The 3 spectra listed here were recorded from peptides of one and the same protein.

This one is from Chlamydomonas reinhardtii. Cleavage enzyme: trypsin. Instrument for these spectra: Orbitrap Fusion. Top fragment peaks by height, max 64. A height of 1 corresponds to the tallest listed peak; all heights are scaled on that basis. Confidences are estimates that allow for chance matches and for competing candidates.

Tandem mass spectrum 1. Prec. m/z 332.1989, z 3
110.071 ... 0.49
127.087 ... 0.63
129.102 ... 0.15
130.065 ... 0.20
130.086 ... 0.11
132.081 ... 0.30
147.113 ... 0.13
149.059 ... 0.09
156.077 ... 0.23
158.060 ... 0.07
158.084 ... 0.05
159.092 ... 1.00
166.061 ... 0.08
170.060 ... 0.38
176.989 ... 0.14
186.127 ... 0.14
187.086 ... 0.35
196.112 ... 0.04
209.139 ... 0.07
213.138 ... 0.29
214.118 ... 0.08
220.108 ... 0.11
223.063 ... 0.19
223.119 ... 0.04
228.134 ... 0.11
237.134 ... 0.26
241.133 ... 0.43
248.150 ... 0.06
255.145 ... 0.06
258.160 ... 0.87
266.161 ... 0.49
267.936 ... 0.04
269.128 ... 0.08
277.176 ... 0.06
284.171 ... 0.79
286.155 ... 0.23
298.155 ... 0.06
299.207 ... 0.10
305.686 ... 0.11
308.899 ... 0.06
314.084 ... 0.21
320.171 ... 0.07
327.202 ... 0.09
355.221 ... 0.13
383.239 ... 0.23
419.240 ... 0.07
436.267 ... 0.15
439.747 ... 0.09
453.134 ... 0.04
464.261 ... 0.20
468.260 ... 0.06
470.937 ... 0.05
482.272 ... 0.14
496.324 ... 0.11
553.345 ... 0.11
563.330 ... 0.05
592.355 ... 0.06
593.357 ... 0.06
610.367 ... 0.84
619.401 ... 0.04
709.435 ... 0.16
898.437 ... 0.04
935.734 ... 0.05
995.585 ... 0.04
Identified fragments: y1+ +K = 147.113, y2+ +H = 284.171, y3+ +V = 383.239, y4+ +L = 496.324, y5+ +G = 553.345, y5++ = 277.176, y6+ +G = 610.367, y6++ = 305.686, y7+ +V = 709.435, y7++ = 355.221, b2+ +VW = 286.155, y1-H2O+ = 129.102, y1-NH3+ = 130.086, y2-H2O+ = 266.161, y8-NH3++ = 439.747, a2+ = 258.160, internal VH-CO = 209.139, internal VGG = 214.118, internal GGL = 228.134, internal VH = 237.134, internal VGGL = 327.202, immonium H = 110.071, immonium W = 159.092
Rank 1: VWVGGLVHK (very strong)

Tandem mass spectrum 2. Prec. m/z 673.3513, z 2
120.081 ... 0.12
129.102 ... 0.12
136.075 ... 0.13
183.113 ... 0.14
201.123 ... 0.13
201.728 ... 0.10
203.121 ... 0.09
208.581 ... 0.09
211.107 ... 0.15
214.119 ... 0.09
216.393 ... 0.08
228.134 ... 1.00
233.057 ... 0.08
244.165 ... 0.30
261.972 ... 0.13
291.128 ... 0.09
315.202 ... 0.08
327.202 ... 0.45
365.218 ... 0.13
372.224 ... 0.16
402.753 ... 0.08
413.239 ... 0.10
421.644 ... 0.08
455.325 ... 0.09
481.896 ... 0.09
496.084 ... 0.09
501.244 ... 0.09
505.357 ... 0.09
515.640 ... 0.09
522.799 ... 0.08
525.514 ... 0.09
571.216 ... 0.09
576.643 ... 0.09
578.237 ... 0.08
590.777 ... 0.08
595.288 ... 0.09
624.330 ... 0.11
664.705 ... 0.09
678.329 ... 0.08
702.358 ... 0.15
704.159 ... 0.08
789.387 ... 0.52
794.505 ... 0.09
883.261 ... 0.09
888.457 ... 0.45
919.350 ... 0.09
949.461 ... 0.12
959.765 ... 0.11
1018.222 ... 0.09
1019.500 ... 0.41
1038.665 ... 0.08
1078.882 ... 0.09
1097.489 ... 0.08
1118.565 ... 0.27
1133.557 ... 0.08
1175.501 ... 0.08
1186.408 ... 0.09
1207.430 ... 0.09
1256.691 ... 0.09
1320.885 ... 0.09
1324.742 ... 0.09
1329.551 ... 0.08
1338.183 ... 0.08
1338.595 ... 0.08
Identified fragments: y2+ +PK = 244.165, y3+ +A = 315.202, y4+ +G = 372.224, y7+ +SGW = 702.358, y8+ +S = 789.387, y9+ +V = 888.457, y10+ +M = 1019.500, y11+ +V = 1118.565, b2+ +LN = 228.134, b3+ +V = 327.202, y1-H2O+ = 129.102, y10-H2O++ = 501.244, b2-NH3+ = 211.107, internal NV = 214.119
Rank 1: LNVMVSSGWGAPK (very strong)

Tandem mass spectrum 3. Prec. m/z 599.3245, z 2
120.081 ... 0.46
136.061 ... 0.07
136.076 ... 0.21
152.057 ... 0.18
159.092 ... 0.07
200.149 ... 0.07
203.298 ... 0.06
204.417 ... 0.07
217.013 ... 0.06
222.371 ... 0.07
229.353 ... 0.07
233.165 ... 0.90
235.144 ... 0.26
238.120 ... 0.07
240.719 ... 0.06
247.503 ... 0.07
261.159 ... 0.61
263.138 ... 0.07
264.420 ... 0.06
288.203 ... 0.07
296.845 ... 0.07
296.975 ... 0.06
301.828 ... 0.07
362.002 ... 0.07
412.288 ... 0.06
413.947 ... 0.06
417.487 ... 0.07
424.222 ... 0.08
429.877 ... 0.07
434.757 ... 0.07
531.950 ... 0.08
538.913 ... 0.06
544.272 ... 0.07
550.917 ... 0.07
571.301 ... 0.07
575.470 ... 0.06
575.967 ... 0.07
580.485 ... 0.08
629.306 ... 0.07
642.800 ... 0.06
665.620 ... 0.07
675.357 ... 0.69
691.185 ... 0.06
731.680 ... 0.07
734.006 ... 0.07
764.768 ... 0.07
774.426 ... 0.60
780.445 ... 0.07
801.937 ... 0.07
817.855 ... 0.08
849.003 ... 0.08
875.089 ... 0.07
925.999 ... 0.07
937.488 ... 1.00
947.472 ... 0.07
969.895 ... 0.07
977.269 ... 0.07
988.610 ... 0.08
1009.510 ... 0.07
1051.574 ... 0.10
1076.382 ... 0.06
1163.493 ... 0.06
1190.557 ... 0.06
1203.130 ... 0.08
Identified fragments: y2+ +LR = 288.203, y5+ +SNW = 675.357, y6+ +V = 774.426, y7+ +Y = 937.488, b2+ +FL = 261.159, b3+ +Y = 424.222, y4-NH3+ = 571.301, a2+ = 233.165, internal YV-CO = 235.144, internal YV = 263.138, immonium F = 120.081, immonium Y = 136.076, immonium W = 159.092
Rank 1: FLYVSNWLR (very strong)

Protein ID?
Uncharacterized protein (CHLRE_03g166050v5, A8IFC8).

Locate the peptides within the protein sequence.
LNVMVSSGWGAPK (196-208), FLYVSNWLR (324-332), VWVGGLVHK (352-360).

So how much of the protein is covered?
Of 477 residues, they cover 31 (6%).